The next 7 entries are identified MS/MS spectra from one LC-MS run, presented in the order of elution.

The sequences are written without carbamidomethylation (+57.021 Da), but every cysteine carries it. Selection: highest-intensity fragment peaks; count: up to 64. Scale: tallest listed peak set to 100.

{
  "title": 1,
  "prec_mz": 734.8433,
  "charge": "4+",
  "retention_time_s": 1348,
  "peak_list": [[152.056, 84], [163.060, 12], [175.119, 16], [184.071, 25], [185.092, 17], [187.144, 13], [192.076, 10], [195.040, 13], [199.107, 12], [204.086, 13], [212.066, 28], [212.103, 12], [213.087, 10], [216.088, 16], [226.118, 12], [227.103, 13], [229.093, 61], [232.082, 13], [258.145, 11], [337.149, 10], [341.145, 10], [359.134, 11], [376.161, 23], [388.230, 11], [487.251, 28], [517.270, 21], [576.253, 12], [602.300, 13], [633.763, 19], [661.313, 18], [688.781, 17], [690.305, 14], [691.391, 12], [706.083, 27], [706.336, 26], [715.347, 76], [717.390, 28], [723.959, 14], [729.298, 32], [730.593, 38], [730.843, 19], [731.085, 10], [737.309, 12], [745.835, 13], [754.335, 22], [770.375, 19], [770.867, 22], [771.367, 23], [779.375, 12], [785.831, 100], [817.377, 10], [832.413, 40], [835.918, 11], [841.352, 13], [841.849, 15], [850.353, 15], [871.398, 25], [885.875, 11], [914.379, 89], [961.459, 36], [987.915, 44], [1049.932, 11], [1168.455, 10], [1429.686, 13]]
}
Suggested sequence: DPTQHKEDEGEIQPENKEDSIENVR
Certainty: highly likely
Alternative assignments: none in contention
Formula: C120H190N36O50
Matched intensity: 34%
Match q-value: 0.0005
Precursor neutral mass: 2935.344 Da
Residues whose order the peaks leave open: T3-E11, P14-E15, N16-K17, S20-I21, N23-V24
Explained peaks: 715.347 -> y12^2+; 832.413 -> y7; 961.459 -> y8; 717.390 -> y6; 706.083 -> y24^4+; 706.336 -> y12-H2O^2+; 771.367 -> y13-NH3^2+ iso1; 754.335 -> b13^2+; 770.867 -> y13-NH3^2+; 517.270 -> y4; 770.375 -> y13-H2O^2+; 633.763 -> b11^2+; 185.092 -> a2; 175.119 -> y1; 690.305 -> b12^2+; 1429.686 -> y12; 602.300 -> y10^2+; 779.375 -> y13^2+; 835.918 -> y14^2+; 388.230 -> y3; 341.145 -> int PEN; 213.087 -> b2

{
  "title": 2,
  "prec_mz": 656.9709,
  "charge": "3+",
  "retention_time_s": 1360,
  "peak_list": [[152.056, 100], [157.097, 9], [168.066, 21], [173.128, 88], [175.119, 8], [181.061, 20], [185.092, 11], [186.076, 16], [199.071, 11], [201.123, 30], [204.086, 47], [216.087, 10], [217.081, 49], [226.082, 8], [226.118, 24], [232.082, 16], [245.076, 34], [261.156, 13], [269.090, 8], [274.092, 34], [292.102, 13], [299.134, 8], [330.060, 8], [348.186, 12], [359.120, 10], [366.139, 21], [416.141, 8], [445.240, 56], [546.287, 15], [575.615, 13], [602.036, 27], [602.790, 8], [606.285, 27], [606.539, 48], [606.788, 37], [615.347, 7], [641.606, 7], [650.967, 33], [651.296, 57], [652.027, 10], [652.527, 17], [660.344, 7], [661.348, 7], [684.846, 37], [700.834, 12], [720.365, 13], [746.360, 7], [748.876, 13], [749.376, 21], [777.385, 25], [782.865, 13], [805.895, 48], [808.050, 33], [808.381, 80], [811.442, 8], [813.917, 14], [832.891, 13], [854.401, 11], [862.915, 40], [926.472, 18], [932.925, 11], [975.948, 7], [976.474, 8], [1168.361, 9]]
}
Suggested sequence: DENGGGAGGSGSHGTLGLPSGGK
Certainty: highly likely
Alternative assignments: none in contention
Formula: C78H125N27O33
Matched intensity: 35%
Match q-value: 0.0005
Precursor neutral mass: 1967.891 Da
Residues whose order the peaks leave open: D1-E2, G8-L16, G17-L18, G21-K23
Explained peaks: 651.296 -> parent-NH3^3+; 445.240 -> y5; 217.081 -> a2; 805.895 -> y20^2+; 862.915 -> y21^2+; 684.846 -> y16^2+; 245.076 -> b2; 650.967 -> parent-H2O^3+; 777.385 -> y19^2+; 749.376 -> y18^2+ iso1; 575.615 -> y21^3+; 720.365 -> y17^2+; 748.876 -> y18^2+; 261.156 -> y3; 348.186 -> y4; 854.401 -> y21-NH3^2+; 359.120 -> b3; 416.141 -> b4; 299.134 -> int PSGG; 615.347 -> y7

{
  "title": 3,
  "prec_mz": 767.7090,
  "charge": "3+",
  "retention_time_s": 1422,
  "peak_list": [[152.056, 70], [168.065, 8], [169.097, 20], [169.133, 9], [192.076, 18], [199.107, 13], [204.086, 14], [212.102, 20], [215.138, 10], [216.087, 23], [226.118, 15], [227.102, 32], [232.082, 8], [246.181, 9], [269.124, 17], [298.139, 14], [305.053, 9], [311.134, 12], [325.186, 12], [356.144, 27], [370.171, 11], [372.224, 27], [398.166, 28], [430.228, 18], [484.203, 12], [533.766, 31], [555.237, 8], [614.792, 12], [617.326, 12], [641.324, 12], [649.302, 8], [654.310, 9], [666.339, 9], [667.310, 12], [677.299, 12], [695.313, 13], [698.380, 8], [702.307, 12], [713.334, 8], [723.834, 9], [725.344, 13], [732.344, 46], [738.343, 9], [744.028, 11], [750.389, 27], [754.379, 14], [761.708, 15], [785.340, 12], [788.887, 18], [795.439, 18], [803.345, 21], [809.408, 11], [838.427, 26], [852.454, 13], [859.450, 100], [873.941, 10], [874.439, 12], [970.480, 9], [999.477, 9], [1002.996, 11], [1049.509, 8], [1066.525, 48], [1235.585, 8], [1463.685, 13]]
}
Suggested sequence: APEEQGLLPNGEPSQHSSAPQK
Certainty: highly likely
Alternative assignments: none in contention
Formula: C97H153N29O36
Matched intensity: 41%
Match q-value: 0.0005
Precursor neutral mass: 2300.105 Da
Residues whose order the peaks leave open: E4-Q5, G6-L7, P9-E12, P13-Q15, S17-A19, P20-K22
Explained peaks: 1066.525 -> y10; 732.344 -> y14^2+; 533.766 -> y10^2+; 398.166 -> int PNGE; 372.224 -> y3; 356.144 -> int PEE; 838.427 -> b8; 169.097 -> b2; 788.887 -> y15^2+; 269.124 -> int PNG; 761.708 -> parent-H2O^3+; 754.379 -> y7; 298.139 -> b3; 1463.685 -> y14; 725.344 -> b7; 874.439 -> y17^2+ iso1; 325.186 -> int LPN; 484.203 -> int PEEQ; 617.326 -> y6; 744.028 -> y21^3+; 873.941 -> y17^2+; 723.834 -> y14-NH3^2+; 654.310 -> int PEEQGL; 1235.585 -> b12; 555.237 -> b5

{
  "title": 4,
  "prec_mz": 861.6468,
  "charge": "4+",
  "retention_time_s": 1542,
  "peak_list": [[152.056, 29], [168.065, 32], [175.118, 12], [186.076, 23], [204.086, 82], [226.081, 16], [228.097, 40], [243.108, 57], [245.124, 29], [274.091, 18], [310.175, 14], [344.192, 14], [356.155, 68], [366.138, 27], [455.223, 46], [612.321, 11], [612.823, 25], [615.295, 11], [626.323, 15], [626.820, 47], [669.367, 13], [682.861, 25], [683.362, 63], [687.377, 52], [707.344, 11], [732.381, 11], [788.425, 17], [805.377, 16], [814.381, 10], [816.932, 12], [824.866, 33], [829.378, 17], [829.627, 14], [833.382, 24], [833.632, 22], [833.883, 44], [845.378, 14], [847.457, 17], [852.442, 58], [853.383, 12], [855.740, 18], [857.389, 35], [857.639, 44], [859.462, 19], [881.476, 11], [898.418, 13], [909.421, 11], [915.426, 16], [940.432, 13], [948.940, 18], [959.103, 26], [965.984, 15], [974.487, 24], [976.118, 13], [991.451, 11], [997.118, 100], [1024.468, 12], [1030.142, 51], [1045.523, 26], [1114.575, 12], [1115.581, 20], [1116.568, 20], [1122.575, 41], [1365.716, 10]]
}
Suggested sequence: [+42.0106]-ANQVNGNAVQLKEEEEPM[+15.9949]DTSSVTHTEHYK
Certainty: highly likely
Alternative assignments: none in contention
Formula: C143H223N41O56S
Matched intensity: 39%
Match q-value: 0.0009
Precursor neutral mass: 3442.558 Da
Residues whose order the peaks leave open: G6-V9, Q10-E16, P17-V23, H25-H28, Y29-K30
Explained peaks: 997.118 -> y26^3+; 356.155 -> b3; 243.108 -> int GNA; 1030.142 -> y27^3+; 455.223 -> b4; 857.639 -> parent-NH3^4+ iso1; 833.883 -> y29^4+ iso2; 228.097 -> b2; 857.389 -> parent-NH3^4+; 824.866 -> y14^2+; 959.103 -> y25^3+; 833.382 -> y29^4+; 833.632 -> y29^4+ iso1; 915.426 -> y7; 845.378 -> y21^3+; 310.175 -> y2; 898.418 -> b16^2+; 814.381 -> y6

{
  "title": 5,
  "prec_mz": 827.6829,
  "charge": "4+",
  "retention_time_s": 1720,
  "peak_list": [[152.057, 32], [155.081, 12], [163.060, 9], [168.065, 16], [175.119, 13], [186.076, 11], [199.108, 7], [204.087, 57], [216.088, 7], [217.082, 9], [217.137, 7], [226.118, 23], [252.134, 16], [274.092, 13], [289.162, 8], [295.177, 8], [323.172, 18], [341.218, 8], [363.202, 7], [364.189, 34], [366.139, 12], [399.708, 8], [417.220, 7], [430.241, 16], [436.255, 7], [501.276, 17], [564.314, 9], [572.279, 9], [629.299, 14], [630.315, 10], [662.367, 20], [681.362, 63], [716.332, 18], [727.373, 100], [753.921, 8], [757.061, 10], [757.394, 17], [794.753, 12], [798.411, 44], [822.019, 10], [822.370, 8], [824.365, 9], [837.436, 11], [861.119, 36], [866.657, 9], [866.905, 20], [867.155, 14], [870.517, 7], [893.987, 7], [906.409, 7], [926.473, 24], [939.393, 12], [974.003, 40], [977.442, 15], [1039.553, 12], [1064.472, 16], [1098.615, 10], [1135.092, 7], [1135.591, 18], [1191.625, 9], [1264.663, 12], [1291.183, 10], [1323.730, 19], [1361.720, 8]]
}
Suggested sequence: KVGSEKPGTTLPQPPPATCPPGALQAPEAPASR
Certainty: highly likely
Alternative assignments: none in contention
Formula: C144H235N41O46S
Matched intensity: 63%
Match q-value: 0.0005
Precursor neutral mass: 3306.702 Da
Residues whose order the peaks leave open: K1-L11, P12-Q13, P14-T18, P21-A23, E28-A29, P30-S32
Explained peaks: 727.373 -> y7; 681.362 -> y14^2+; 798.411 -> y8; 974.003 -> b19^2+; 861.119 -> b26^3+; 364.189 -> y7^2+; 926.473 -> y9; 226.118 -> int PQ; 662.367 -> b13^2+; 1323.730 -> b13; 1135.591 -> b23^2+ iso1; 323.172 -> int PQP; 757.394 -> b23^3+ iso1; 430.241 -> y4; 252.134 -> int PPG; 175.119 -> y1; 794.753 -> b24^3+; 1039.553 -> y10; 155.081 -> int PG; 1264.663 -> y13; 837.436 -> b25^3+; 757.061 -> b23^3+; 1098.615 -> b11; 1291.183 -> b26^2+; 630.315 -> y6; 217.082 -> int SE; 564.314 -> int PPGALQ; 1191.625 -> b24^2+; 399.708 -> y8^2+; 1361.720 -> y14; 893.987 -> b18^2+; 363.202 -> int PPPA; 1135.092 -> b23^2+; 436.255 -> int LPQP

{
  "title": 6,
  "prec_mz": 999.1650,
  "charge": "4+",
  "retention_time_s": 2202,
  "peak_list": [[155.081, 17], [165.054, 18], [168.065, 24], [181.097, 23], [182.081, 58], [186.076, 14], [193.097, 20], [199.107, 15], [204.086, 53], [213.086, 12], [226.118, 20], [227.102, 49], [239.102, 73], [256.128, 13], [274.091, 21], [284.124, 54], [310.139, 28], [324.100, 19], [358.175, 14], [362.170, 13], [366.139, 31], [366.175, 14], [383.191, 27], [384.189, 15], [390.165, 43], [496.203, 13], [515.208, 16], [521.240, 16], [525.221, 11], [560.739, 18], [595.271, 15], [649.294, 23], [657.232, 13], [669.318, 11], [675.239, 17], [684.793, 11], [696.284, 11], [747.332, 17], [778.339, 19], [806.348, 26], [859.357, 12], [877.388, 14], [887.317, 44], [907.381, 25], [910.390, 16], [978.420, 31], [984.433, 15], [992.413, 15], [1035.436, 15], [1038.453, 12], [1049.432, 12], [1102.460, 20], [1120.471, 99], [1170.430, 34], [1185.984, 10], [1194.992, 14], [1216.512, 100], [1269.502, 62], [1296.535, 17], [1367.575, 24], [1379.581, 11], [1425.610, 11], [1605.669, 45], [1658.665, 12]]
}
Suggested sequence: YCPQGTVADGAPSGTGDCPDPGEVPEYPPYYQEEAGY
Certainty: highly likely
Alternative assignments: none in contention
Formula: C174H241N41O64S2
Matched intensity: 52%
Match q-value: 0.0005
Precursor neutral mass: 3992.631 Da
Residues whose order the peaks leave open: Y1-C2, P3-V7, P12-V24, P25-E26, P28-Y31, Q32-E34
Explained peaks: 1216.512 -> y10; 1120.471 -> b11; 239.102 -> y2; 182.081 -> y1; 284.124 -> int PGE; 1605.669 -> y13; 390.165 -> int PEY; 310.139 -> y3; 383.191 -> int PGEV; 806.348 -> b7; 649.294 -> int PPYYQ; 1102.460 -> b11-H2O; 226.118 -> int GAP; 324.100 -> b2; 778.339 -> int PPYYQE; 747.332 -> int PEYPPY; 515.208 -> int PSGTGD; 521.240 -> int YPPY; 595.271 -> int PDPGEV; 384.189 -> int PQGT; 992.413 -> b9; 358.175 -> int YPP; 877.388 -> b8; 496.203 -> int PDPGE; 256.128 -> int APS; 1049.432 -> b10; 1379.581 -> y11; 696.284 -> y6

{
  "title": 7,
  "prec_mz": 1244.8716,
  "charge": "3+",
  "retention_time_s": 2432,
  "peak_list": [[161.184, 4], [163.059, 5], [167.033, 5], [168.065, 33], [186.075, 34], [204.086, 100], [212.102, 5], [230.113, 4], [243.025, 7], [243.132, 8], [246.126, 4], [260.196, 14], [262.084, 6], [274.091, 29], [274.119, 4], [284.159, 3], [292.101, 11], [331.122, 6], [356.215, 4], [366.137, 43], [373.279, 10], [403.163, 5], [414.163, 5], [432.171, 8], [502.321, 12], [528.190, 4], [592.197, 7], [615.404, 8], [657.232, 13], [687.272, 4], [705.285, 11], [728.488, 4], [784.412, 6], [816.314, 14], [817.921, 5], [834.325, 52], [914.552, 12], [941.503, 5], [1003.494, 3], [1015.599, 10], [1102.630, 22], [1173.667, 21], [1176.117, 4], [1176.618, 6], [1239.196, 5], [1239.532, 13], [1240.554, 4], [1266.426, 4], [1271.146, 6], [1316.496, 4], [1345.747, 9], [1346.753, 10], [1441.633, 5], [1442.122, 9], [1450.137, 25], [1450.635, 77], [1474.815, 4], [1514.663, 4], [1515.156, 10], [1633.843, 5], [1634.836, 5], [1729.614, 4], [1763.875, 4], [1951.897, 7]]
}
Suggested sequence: SDQTCLEPSCSCSSENQECQTAASTGEILEILK
Certainty: almost certain
Alternative assignments: none in contention
Formula: C147H242N42O63S4
Matched intensity: 52%
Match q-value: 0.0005
Precursor neutral mass: 3731.593 Da
Residues whose order the peaks leave open: S1-Q3, P8-E18, C19-Q20, T21-A22, G26-E27, L32-K33
Explained peaks: 1450.635 -> y26^2+ iso1; 834.325 -> b7; 1450.137 -> y26^2+; 1102.630 -> y10; 1173.667 -> y11; 816.314 -> b7-H2O; 260.196 -> y2; 1239.532 -> parent-NH3^3+ iso1; 502.321 -> y4; 914.552 -> y8; 705.285 -> b6; 1515.156 -> y27^2+ iso1; 373.279 -> y3; 1346.753 -> y13 iso1; 1015.599 -> y9; 1442.122 -> y26-NH3^2+ iso1; 1345.747 -> y13; 432.171 -> b4; 615.404 -> y5; 592.197 -> b5; 331.122 -> b3; 403.163 -> int CLE; 414.163 -> b4-H2O; 1634.836 -> y15 iso1; 212.102 -> int AAS-H2O; 1239.196 -> parent-NH3^3+; 1441.633 -> y26-NH3^2+; 1633.843 -> y15; 687.272 -> b6-H2O; 356.215 -> int EIL; 1514.663 -> y27^2+; 728.488 -> y6; 230.113 -> int AAS

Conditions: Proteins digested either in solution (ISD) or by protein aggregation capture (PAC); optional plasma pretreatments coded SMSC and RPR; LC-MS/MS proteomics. Enzyme: trypsin. The method of fragmentation was HCD.